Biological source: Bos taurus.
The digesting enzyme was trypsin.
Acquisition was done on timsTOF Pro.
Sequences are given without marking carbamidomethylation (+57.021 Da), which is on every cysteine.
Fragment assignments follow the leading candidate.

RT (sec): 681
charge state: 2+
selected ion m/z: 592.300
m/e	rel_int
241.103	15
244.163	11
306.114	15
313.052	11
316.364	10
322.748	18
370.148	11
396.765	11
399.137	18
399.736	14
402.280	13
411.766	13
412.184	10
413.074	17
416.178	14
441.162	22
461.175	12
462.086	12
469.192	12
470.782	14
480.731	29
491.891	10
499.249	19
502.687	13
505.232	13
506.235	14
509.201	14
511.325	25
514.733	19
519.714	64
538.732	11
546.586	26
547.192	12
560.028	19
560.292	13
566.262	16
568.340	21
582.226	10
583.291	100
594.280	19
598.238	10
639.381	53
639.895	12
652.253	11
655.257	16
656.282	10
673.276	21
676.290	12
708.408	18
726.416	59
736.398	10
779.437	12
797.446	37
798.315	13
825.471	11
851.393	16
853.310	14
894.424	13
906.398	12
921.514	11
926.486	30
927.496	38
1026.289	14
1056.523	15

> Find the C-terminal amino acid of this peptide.
Lysine, K.

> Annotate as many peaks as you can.
y2 +PK = 244.16, y5 +PVA = 511.33, y6 +G = 568.34, y7 +A = 639.38, y8 +S = 726.42, y9 +A = 797.45, y10 +E = 926.49, b7 = 673.28, y8-H2O = 708.41, y9-H2O = 779.44, b4-NH3 = 441.16, b6-H2O = 598.24, b7-H2O = 655.26, b9-H2O = 851.39, p-H2O++ = 583.29

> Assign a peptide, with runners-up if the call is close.
QEEASAGPVAPK 99%

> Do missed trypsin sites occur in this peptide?
No missed sites.

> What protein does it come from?
Vasodilator-stimulated phosphoprotein (VASP, Q2TA49), residues 244 to 255.